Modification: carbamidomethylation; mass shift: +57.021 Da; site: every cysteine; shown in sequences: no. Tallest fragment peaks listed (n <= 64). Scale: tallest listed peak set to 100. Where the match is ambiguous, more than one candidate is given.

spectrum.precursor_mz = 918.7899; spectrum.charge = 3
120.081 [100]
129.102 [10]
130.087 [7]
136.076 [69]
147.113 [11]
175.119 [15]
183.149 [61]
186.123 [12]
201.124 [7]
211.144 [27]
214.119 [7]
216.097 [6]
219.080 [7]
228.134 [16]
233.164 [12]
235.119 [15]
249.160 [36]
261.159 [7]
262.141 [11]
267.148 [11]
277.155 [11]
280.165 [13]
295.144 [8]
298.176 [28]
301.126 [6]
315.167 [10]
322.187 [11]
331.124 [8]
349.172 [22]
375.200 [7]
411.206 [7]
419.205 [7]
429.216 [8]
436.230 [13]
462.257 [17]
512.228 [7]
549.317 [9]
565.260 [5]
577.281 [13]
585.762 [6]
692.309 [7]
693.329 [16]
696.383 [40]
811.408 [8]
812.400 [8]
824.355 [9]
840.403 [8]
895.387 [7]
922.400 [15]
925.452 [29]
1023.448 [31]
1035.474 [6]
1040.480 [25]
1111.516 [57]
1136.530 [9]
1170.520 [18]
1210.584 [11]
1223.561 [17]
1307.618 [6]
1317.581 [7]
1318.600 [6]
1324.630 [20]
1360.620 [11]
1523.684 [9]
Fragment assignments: 147.11 y1; 262.14 y2; 349.17 y3; 462.26 y4; 577.28 y5; 692.31 y6; 922.40 y8; 1035.47 y9; 1136.53 y10; 1223.56 y11; 1360.62 y12; 1523.68 y13; 277.16 b2; 129.10 y1-H2O; 130.09 y1-NH3; 249.16 a2; 280.17 PLS-H2O internal; 298.18 PLS internal; 315.17 LNS internal; 429.22 PLSM internal; 136.08 immonium Y
Likeliest peptide: LYPLSMLNSLVYHSTLTEDDLSDK (0.99)
Modifications: none | Elemental formula: C122H192N28O42S | Theoretical neutral mass: 2753.3470 Da | Precursor mass error: +0.3 ppm | Share of listed intensity explained: 32% | Bonds covered: 13 of 23 | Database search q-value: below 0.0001 | Protein match: DNA gyrase subunit B (gyrB, B4F0U8) | Protein positions: 600-623 | Neutral mass: 2753.348 Da | Order not shown by the fragments: L1-Y2, P3-V11, T17-E18
Further peaks fit a co-eluting peptide: TNDPHSATAQFFINVADNDFLNFR, charge 3, m/z 918.77; its peaks: 175.12 y1; 216.10 b2; 322.19 y2; 331.12 b3; 436.23 y3; 549.32 y4; 696.38 y5; 811.41 y6; 824.36 b8; 895.39 b9; 925.45 y7; 1023.45 b10; 1040.48 y8; 1111.52 y9; 1170.52 b11; 1210.58 y10; 1317.58 b12; 1324.63 y11

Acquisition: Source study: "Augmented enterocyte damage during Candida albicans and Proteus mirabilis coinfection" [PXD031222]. The study's record names Candida albicans and Proteus mirabilis HI4320. Sample conditions: strain: HI4320; medium: KBM cell culture medium; treatment: none (unconditioned medium); time: 5 h. Proteolysis: trypsin. For these measurements the instrument was Q Exactive HF.